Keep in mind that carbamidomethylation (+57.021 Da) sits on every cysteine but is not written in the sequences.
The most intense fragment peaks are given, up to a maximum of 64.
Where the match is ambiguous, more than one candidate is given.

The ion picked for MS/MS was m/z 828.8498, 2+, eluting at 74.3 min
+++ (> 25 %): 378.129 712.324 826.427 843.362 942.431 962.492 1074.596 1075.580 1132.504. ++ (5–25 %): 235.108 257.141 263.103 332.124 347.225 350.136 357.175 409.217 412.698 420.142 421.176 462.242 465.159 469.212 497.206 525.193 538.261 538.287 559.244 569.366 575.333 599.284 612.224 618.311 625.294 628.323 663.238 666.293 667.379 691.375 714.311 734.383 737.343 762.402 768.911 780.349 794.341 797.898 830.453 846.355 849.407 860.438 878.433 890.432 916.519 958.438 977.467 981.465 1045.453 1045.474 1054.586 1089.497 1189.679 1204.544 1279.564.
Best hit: DFDFSSLMDGM[Oxidation]FTK (confidence 0.99)
Chemical formula: C73H105N15O25S2
Calculated mass: 1655.6847 Da
Error: +0.2 ppm
Intensity explained: 21%
Backbone bonds with an ion: 7 of 13
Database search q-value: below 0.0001
Measured neutral mass: 1655.685 Da
Order not fixed by the main ion series: D1-F2, L7-M8, G10-K14
Peaks accounted for:
- a2, 235.108
- b2, 263.103
- a3, 350.136
- b3, 378.129
- a4, 497.206
- b4, 525.193
- y5, 599.284
- b5, 612.224
- y6, 714.311
- b7-H2O, 794.341
- y8, 958.438
- y9-CH4SO, 981.465
- y9, 1045.474
- y10, 1132.504
- y11, 1279.564

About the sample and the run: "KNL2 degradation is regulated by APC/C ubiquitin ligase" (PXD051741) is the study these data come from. Taxonomy: Arabidopsis thaliana. Experimental condition: extract: IgG bead affinity purification, in-gel tryptic digest. The protease used was trypsin. MS instrument: maXis.